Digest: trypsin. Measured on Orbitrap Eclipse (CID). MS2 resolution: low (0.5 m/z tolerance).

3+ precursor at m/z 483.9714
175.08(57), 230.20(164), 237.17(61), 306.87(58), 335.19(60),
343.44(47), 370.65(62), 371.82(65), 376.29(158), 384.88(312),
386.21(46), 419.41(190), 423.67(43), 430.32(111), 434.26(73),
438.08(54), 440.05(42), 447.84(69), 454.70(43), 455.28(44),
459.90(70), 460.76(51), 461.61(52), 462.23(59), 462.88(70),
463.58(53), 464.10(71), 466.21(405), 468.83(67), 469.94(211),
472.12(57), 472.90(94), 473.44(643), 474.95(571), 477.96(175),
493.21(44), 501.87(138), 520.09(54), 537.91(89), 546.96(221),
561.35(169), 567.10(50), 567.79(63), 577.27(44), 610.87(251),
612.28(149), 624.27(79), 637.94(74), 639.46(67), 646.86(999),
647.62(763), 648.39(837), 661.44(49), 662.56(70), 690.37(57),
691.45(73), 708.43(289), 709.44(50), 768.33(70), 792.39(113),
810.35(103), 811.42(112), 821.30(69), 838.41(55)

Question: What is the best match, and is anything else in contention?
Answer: [TMT6plex]-SLMFIRPK[TMT6plex], 99%

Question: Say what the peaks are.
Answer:
473.44: y2
708.43: b4
477.96: precursor-18^3+
561.35: b3
376.29: y1
430.32: b2
537.91: b7^2+
371.82: y4^2+
690.37: b4-18
709.44: b4 13C